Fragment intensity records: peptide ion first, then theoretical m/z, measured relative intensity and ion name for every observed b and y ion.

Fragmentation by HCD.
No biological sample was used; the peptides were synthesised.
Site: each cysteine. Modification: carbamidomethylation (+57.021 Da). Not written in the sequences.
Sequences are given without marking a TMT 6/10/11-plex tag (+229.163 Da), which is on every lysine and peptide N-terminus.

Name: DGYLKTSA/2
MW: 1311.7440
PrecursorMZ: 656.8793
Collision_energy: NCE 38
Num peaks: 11
345.1971 100 b1
402.2186 12 b2
518.3156 50 b5(2+)
565.2819 57 b3
568.8394 27 b6(2+)
612.3555 21 b7(2+)
635.3926 45 y4
678.3660 46 b4
748.4766 27 y5
911.5400 10 y6
968.5614 59 y7

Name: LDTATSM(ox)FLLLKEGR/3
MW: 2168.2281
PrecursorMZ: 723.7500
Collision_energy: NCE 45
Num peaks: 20
175.1190 42 y1
232.1404 75 y2
343.2543 47 b1
359.7241 4 y4(2+)
361.1830 17 y3
416.2661 7 y5(2+)
458.2812 100 b2
472.8082 5 y6(2+)
529.3502 8 y7(2+)
559.3289 67 b3
602.8844 6 y8(2+)
630.3660 68 b4
718.4409 18 y4
731.4137 40 b5
818.4457 40 b6
831.5250 35 y5
944.6090 28 y6
965.4811 6 b7
1057.6931 21 y7
1204.7615 16 y8

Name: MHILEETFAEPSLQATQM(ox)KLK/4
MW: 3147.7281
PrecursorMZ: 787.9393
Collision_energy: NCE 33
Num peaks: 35
249.6384 1 b2(2+)
306.1805 6 b3(2+)
361.2107 1 b1
362.7225 7 b4(2+)
376.2757 12 y1
423.8125 2 y3(2+)
427.2438 20 b5(2+)
489.3598 3 y2
491.7651 24 b6(2+)
497.3302 2 y4(2+)
498.2696 11 b2
542.2889 34 b7(2+)
561.3595 3 y5(2+)
573.6795 22 y11(3+)
611.3537 12 b3
611.8833 10 y6(2+)
615.8231 9 b8(2+)
647.4019 14 y7(2+)
651.3417 20 b9(2+)
711.4312 12 y8(2+)
715.8630 10 b10(2+)
724.4377 12 b4
767.9732 7 y9(2+)
811.4892 9 y10(2+)
853.4803 7 b5
860.0156 100 y11(2+)
924.5369 17 y12(2+)
960.0554 15 y13(2+)
982.5229 6 b6
1033.5896 6 y14(2+)
1083.5706 6 b7
1084.1135 1 y15(2+)
1230.6390 5 b8
1301.6761 3 b9
1430.7188 4 b10